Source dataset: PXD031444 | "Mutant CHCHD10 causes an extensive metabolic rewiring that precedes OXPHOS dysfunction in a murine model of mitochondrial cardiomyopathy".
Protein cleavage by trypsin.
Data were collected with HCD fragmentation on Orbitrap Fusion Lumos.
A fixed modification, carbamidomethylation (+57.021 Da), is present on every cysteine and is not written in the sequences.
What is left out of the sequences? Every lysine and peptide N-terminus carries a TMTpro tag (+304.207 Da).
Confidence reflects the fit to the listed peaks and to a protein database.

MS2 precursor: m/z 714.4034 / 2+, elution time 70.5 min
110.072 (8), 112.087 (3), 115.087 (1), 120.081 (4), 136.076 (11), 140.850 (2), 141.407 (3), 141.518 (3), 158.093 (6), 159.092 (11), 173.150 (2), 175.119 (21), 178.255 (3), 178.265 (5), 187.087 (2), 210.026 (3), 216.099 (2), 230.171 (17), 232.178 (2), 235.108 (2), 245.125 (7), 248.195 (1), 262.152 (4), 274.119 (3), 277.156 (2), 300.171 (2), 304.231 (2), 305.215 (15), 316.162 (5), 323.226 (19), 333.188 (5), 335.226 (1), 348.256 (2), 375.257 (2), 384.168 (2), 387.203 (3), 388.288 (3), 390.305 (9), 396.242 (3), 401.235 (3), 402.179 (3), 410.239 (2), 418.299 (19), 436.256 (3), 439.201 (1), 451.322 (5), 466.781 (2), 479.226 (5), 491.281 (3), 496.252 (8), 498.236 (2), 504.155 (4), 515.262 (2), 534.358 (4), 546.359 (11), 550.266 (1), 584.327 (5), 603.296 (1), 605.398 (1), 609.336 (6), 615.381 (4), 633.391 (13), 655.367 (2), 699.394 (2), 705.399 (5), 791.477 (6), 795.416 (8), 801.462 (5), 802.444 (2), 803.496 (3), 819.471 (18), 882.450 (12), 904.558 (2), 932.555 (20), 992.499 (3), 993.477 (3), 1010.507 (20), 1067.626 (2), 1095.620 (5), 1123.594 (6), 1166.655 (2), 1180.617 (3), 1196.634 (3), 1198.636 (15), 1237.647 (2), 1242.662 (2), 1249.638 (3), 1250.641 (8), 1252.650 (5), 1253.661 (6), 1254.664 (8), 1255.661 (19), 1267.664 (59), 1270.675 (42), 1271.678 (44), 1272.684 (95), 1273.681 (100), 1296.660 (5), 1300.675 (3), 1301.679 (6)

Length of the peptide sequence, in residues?
Peptide length = 9 residues.

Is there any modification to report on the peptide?
No, there is none to report.

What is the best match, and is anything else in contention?
1. LQSWLYASR (secure, 99%)

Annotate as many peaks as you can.
175.119 [y1] | 1010.507 [y8] | 932.555 [b5] | 418.299 [b1] | 819.471 [b4] | 305.215 [cleaved tag] | 633.391 [b3] | 882.450 [y7] | 546.359 [b2] | 136.076 [imm Y] | 159.092 [imm W] | 390.305 [a1] | 496.252 [y4] | 795.416 [y6] | 245.125 [y2-NH3] | 791.477 [a4] | 158.093 [y1-NH3] | 609.336 [y5] | 333.188 [y3] | 316.162 [y3-NH3] | 705.399 [precursor-H2O^2] | 1095.620 [b6] | 801.462 [b4-H2O] | 479.226 [y4-NH3] | 262.152 [y2] | 615.381 [b3-H2O] | 992.499 [y8-H2O] | 402.179 [int QSW] | 993.477 [y8-NH3] | 112.087 [imm R-NH3] | 387.203 [int SWL] | 1166.655 [b7] | 904.558 [a5] | 515.262 [int QSWL] | 384.168 [int QSW-H2O] | 802.444 [b4-NH3] | 1067.626 [a6] | 605.398 [a3] | 550.266 [int SWLY]

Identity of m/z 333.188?
m/z 333.188 represents y3, namely the last 3 residues (ASR), charge 1+.

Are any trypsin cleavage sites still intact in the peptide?
Missed cleavages: none.

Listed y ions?
y1, y2, y3, y4, y5, y6, y7 and y8.

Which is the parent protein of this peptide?
NADH dehydrogenase [ubiquinone] 1 alpha subcomplex subunit 10, mitochondrial (Ndufa10, Q99LC3), residues 131 to 139.